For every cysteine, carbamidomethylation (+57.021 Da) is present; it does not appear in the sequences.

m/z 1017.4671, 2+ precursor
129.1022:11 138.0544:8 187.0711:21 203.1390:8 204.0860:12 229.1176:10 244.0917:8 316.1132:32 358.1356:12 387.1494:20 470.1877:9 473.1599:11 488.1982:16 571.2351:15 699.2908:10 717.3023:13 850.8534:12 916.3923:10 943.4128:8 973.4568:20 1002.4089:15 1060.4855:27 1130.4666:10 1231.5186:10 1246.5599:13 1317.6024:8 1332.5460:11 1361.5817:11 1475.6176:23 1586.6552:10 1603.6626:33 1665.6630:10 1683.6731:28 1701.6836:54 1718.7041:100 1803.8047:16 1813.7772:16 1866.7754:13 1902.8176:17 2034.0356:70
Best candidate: ADEATTQKQSGEDNQDLAI, very high
Modified residues: none | Formula: C81H132N24O37 | Monoisotopic mass: 2032.9185 Da | Intensity explained: 71% | Source protein: Defensin alpha 5 (DEFA5, Q01523) | Position in protein: 26-44 | Organism: Homo sapiens | Neutral mass: 2032.920 Da | Order not shown by the fragments: A1-D2, T6-Q7, K8-Q9, G11-E12
Fragment matches: 1718.7041 = b16; 1701.6836 = b16-NH3; 1603.6626 = b15; 316.1132 = b3; 1060.4855 = b10; 1475.6176 = b14; 187.0711 = b2; 973.4568 = b9; 387.1494 = b4; 1902.8176 = b18; 1813.7772 = b17-H2O; 488.1982 = b5; 571.2351 = b6-H2O; 717.3023 = b7; 1246.5599 = b12; 358.1356 = internal DNQ; 850.8534 = b16-H2O++; 1361.5817 = b13; 473.1599 = internal DNQD; 1586.6552 = b15-NH3; 699.2908 = b7-H2O; 916.3923 = b17++; 229.1176 = internal DL; 470.1877 = b5-H2O; 203.1390 = y2; 244.0917 = internal QD; 943.4128 = b18-NH3++

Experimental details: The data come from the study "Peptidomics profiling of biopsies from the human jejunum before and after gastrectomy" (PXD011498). Sample organism: Homo sapiens. Conditions of this sample: material: jejunum biopsy tissue; extract: peptides, guanidine HCl homogenate, acetonitrile precipitation, HLB solid phase extraction, reduced and alkylated. Peptides analyzed as is, no protease digest. Source instrument: Q Exactive.